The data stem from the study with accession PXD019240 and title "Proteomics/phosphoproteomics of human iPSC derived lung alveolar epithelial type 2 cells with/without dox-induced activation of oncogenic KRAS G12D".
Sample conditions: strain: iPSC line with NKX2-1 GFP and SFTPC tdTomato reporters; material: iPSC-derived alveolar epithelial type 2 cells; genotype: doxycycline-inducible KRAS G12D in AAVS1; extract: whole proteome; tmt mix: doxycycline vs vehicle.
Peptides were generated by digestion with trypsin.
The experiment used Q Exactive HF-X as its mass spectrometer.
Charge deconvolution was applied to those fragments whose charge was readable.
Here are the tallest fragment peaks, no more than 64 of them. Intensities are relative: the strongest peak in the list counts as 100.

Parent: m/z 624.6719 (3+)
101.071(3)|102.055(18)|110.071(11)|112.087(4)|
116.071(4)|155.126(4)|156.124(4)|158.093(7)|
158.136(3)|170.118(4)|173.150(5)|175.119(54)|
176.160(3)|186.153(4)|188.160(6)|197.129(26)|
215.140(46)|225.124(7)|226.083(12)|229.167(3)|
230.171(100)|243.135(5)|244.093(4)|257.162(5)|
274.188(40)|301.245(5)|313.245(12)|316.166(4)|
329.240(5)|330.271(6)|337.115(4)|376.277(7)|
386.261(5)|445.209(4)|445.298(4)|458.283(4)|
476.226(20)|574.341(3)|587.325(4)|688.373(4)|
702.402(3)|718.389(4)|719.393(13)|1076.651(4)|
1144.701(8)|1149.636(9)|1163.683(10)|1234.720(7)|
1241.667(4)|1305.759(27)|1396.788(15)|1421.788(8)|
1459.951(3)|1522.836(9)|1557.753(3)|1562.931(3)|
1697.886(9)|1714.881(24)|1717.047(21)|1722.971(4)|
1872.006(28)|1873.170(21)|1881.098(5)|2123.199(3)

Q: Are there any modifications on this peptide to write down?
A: Yes. What should be reported: a TMT 6/10/11-plex tag on the N-terminus and a TMT 6/10/11-plex tag on K6.

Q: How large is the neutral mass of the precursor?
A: By the relation M = (m/z − 1.00728) × 3, M is 1870.994 Da.

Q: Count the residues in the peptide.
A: 11 residues.

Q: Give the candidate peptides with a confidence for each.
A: (tmt)-VEETVK(tmt)HDWDR
Certainty: 99%

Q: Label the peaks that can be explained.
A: 175.119 = y1 | 476.226 = y3 | 329.240 = b1 | 458.283 = b2 | 587.325 = b3 | 688.373 = b4 | 1144.701 = b6 | 1396.788 = b8 | 1697.886 = b10 | 158.093 = y1-NH3 | 301.245 = a1 | 1872.006 = p | 102.055 = E immonium | 110.071 = H immonium | 112.087 = R-NH3 immonium | 230.171 = whole tag

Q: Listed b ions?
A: b1, b2, b3, b4, b6, b8 and b10.